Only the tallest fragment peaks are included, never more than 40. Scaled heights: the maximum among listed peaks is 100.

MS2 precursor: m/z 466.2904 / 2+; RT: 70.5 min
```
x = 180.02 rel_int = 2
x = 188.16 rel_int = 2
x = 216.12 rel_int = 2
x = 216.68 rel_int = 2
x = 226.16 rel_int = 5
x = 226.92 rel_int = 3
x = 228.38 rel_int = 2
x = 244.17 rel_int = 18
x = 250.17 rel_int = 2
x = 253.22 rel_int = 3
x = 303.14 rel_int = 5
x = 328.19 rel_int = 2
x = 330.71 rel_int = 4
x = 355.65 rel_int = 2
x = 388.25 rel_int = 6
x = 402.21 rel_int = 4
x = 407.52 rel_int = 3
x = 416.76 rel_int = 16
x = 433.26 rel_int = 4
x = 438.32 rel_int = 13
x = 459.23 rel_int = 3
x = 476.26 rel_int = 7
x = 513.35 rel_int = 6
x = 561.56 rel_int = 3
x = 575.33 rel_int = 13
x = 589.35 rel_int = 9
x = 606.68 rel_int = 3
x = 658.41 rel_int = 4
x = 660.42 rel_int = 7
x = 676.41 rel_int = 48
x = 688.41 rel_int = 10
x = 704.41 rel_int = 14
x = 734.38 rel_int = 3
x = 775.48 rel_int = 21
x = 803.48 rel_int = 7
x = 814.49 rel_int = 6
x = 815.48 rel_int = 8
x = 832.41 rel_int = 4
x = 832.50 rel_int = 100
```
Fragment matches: 832.50 [y7]; 676.41 [y5]; 775.48 [y6]; 244.17 [y2]; 416.76 [y7^2]; 575.33 [b5]; 688.41 [b6]; 815.48 [y7-NH3]; 476.26 [int GVYR]; 660.42 [a6]; 388.25 [y6^2]; 513.35 [y4]; 226.16 [y2-H2O]; 433.26 [int YRL]
Potential peptides:
1. VGVYRLPK	secure, 99%
Modifications: none
Formula: C44H74N12O10
Monoisotopic mass: 930.5651 Da
Intensity explained: 71%
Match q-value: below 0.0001
Taxon: Chlorobaculum tepidum
Order not fixed by the main ion series: P7-K8

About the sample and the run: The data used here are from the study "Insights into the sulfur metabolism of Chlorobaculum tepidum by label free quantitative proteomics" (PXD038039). organism=Chlorobaculum tepidum TLS. The sample: material: whole cell lysate; time: 40 hours post incubation. Proteins were cut into peptides with trypsin. Precursor fragmentation: HCD.